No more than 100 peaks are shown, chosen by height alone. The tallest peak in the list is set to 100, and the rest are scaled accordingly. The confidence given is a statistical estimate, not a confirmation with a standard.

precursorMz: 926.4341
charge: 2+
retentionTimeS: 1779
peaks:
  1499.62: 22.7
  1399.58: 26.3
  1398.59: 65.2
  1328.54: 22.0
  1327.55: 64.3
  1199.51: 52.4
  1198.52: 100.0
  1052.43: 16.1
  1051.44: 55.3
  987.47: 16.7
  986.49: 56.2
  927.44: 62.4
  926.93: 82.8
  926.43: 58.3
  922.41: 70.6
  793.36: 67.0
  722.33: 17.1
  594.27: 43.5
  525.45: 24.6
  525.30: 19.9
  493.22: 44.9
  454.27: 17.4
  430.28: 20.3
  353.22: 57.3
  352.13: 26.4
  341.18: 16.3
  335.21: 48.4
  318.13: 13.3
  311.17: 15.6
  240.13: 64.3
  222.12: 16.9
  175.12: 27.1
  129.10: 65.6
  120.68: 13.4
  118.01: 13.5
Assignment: [Gln->pyro-Glu]-QKLTAEFEEAQTSAC[Carbamidomethyl]R (99%)
Chemical formula: C77H122N22O29S | Precursor error: +3.7 ppm | Bond coverage: 12 of 15 | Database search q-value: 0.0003 | Precursor neutral mass: 1850.854 Da | Order not shown by the fragments: Q1-K2, S13-C15
Assigned peaks: 1198.52 (y(10)), 926.93 (prec²⁺ M+1), 922.41 (y(8)), 793.36 (y(7)), 1398.59 (y(12)), 1327.55 (y(11)), 240.13 (b(2)), 926.43 (prec²⁺), 353.22 (b(3)), 1051.44 (y(9)), 335.21 (b(3)-H2O), 493.22 (y(4)), 594.27 (y(5)), 175.12 (y(1)), 1499.62 (y(13)), 1328.54 (y(11) M+1), 525.30 (b(5)), 454.27 (b(4)), 722.33 (y(6)), 222.12 (b(2)-H2O), 318.13 (y(2)-NH3)

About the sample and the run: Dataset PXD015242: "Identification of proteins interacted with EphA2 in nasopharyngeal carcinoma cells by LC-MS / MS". The sample is from Homo sapiens. The study sought proteins that interact with the receptor tyrosine kinase EphA2 in nasopharyngeal carcinoma cells. EphA2 complexes were co-immunoprecipitated from 5-8F cell lysates, resolved by SDS-PAGE, and the whole lane was cut into bands of different molecular weight; each band was analysed by LC-MS/MS in three replicates. Sample conditions: strain: 5-8F nasopharyngeal carcinoma cell line; material: cell lysate; health: nasopharyngeal carcinoma; extract: anti-EphA2 co-immunoprecipitate, SDS-PAGE in-gel tryptic digest. The proteins had been digested by trypsin. Spectra were recorded on Q Exactive using HCD fragmentation.